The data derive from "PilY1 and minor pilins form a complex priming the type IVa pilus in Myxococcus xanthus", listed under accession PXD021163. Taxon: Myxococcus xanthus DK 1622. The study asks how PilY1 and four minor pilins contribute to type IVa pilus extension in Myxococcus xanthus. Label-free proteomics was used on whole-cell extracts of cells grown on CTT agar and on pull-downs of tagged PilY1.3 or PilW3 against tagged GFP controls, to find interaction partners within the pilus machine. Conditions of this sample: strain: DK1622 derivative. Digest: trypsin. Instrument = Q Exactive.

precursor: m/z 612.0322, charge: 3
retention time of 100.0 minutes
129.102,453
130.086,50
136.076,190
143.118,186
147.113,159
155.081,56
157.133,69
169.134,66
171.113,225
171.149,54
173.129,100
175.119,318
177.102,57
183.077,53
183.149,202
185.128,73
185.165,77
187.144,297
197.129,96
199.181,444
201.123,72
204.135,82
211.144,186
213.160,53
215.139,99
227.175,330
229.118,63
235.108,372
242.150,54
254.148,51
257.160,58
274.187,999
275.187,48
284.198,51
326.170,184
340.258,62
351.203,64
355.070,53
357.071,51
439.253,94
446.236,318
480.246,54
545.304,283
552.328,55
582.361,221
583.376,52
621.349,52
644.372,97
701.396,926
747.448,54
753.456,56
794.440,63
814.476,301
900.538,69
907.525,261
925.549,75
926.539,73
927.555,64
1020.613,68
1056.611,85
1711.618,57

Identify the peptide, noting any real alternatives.
LLIGGQPVEIIGVVGDVR (0.99)

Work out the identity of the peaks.
y2: 274.187
y7: 701.396
a2: 199.181
b2: 227.175
y1: 175.119
y4: 446.236
y8: 814.476
y5: 545.304
b9: 907.525
internal IG: 171.113
b6: 582.361
internal IG-CO: 143.118
internal PVE: 326.170
y6: 644.372
internal PV: 197.129
internal PVEI: 439.253
y10: 1056.611
internal VE-CO: 201.123
b10: 1020.613
internal PV-CO: 169.134
y9: 927.555
y7++: 351.203
internal VE: 229.118
b3: 340.258
y2-NH3: 257.160
internal LIG: 284.198

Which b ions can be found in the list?
b2, b3, b6, b9 and b10.

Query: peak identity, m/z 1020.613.
The peak at m/z 1020.613 comes from b10, that is, the first 10 residues (LLIGGQPVEI), charge 1+.